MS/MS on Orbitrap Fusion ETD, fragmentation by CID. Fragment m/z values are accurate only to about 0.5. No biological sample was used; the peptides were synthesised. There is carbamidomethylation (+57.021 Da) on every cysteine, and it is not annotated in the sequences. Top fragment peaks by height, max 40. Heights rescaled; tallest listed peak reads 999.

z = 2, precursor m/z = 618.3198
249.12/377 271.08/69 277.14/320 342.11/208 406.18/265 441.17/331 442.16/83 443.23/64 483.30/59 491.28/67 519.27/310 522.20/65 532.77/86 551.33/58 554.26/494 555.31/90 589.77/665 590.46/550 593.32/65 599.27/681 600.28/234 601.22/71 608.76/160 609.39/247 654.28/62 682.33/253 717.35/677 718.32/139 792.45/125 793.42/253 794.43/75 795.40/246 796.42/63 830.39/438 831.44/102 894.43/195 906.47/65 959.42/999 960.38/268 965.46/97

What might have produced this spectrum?
YLELYIVADH [99%]

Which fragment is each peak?
y8 (959.42), y6 (717.35), y5 (554.26), y7 (830.39), a2 (249.12), y4 (441.17), b2 (277.14), b4 (519.27), y8 isotope (960.38), b3 (406.18), b5 (682.33), p-H2O++ (609.39), b6 (795.40), y3 (342.11), b7 (894.43), y6 isotope (718.32), y7 isotope (831.44), b8 (965.46), y5 isotope (555.31), y4 isotope (442.16), y2 (271.08), a4 (491.28), b6 isotope (796.42), a5 (654.28)